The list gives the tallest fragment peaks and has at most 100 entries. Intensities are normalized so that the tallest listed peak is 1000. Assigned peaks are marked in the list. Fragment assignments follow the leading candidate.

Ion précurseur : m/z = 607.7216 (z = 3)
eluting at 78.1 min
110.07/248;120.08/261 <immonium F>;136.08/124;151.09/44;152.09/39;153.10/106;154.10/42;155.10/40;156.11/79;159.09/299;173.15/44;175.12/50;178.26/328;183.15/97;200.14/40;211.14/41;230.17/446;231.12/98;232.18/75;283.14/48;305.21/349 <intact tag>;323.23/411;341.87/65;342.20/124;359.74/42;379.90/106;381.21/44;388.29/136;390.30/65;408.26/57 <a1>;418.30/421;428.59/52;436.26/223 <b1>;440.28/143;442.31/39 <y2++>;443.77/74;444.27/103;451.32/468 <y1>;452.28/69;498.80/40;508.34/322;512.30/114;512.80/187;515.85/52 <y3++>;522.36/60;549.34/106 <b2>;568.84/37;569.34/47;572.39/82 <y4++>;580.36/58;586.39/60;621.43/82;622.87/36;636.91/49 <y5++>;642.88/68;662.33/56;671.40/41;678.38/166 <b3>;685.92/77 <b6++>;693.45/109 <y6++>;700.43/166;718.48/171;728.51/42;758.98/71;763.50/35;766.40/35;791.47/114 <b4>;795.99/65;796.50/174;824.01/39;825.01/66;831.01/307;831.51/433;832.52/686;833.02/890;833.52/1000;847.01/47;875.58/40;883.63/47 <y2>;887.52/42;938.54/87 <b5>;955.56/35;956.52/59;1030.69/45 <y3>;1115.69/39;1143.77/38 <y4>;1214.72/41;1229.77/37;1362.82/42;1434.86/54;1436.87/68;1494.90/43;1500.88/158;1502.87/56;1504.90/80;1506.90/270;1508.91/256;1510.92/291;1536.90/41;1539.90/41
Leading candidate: (tmtpro)-MLELFK(tmtpro)K(tmtpro) (prob. 90%)
Calculated monoisotopic mass: 1820.1415 Da; Precursor mass error: +0.8 ppm; Intensity explained: 17%; Cleavages seen: 6 of 6; Source protein: Small ribosomal subunit protein mS39 (Ptcd3, Q14C51); Position in protein: 595-601; Organism: Mus musculus; Precursor neutral mass: 1820.143 Da; Order taken from the database: none

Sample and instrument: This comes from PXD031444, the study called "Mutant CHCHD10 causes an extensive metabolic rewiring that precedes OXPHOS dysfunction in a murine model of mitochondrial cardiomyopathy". Organism(s): Mus musculus. Experimental condition: material: heart. Digestion of the proteins employed trypsin. Spectra were recorded on Orbitrap Fusion Lumos using HCD fragmentation.